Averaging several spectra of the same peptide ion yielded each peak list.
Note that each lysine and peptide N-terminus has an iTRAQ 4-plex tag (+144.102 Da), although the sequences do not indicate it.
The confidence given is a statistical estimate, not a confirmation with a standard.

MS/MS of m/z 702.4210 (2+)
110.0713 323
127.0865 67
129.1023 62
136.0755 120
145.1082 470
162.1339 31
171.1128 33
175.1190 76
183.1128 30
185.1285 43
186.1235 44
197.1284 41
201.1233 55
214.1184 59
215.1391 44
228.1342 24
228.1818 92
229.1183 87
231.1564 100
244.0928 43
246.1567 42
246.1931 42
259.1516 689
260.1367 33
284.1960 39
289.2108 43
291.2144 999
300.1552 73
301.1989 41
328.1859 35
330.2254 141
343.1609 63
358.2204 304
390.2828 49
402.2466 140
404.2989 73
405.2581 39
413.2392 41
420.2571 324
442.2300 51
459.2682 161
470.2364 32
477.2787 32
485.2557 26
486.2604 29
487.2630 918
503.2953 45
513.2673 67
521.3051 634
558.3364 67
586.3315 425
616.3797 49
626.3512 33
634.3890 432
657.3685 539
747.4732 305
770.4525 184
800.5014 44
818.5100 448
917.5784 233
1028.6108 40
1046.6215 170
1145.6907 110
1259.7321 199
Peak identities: [(291.2144, "y1 +K"), (420.2571, "y2 +E"), (521.3051, "y3 +T"), (634.3890, "y4 +L"), (747.4732, "y5 +L"), (818.5100, "y6 +A"), (917.5784, "y7 +V"), (1046.6215, "y8 +E"), (1145.6907, "y9 +V"), (259.1516, "b1 +N"), (358.2204, "b2 +V"), (487.2630, "b3 +E"), (586.3315, "b4 +V"), (657.3685, "b5 +A"), (770.4525, "b6 +L"), (402.2466, "y2-H2O"), (503.2953, "y3-H2O"), (616.3797, "y4-H2O"), (800.5014, "y6-H2O"), (1028.6108, "y8-H2O"), (470.2364, "b3-NH3"), (231.1564, "a1"), (330.2254, "a2"), (459.2682, "a3"), (558.3364, "a4"), (171.1128, "internal VA"), (185.1285, "internal AL"), (197.1284, "internal LT-H2O"), (201.1233, "internal VE-CO"), (215.1391, "internal LT"), (229.1183, "internal VE"), (284.1960, "internal VAL"), (300.1552, "internal EVA"), (328.1859, "internal VEV"), (413.2392, "internal EVAL"), (145.1082, "cleaved tag")]
Interpretation: NVEVALLTEK
Assignment confidence: 0.99
Chemical formula: C57[13C]6H110N14[15N]2O19
Backbone bonds with an ion: 9 of 9
Residues the ladder does not order: none

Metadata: Sample species: Plasmodium falciparum. Fragmentation technique: HCD.